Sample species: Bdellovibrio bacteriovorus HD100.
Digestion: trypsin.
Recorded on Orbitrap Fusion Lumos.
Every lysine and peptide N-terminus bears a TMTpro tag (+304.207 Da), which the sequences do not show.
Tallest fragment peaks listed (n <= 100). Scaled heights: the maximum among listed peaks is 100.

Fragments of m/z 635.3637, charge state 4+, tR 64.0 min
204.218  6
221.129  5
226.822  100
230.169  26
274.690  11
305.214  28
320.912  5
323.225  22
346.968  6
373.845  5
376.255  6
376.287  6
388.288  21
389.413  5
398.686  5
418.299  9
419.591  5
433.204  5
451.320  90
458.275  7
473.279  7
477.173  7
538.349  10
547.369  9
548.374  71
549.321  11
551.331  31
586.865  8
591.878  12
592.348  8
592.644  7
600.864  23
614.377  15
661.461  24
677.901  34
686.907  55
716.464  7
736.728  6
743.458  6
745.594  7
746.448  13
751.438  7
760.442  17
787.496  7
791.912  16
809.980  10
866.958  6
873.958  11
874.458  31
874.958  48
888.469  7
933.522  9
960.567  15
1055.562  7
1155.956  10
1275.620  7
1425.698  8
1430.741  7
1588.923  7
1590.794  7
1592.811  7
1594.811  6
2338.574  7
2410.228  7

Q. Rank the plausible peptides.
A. KGYSGVATFVNEEPK
Confidence in the match: confident

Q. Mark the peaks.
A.
ion	m/z
y2++	274.690
intact tag	305.214
y1	451.320
y2	548.374
b5++	551.331
b6-NH3++	592.348
b6++	600.864
b8-H2O++	677.901
b8++	686.907
b9-H2O++	751.438
b9++	760.442
b10++	809.980

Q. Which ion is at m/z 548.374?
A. m/z 548.374 is due to y2, that is, the last 2 residues (PK), charge 1+.

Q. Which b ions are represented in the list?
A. b5, b6, b8, b9 and b10.

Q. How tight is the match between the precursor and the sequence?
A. Taking 635.3651 as the calculated m/z, the error equals -2.1 ppm.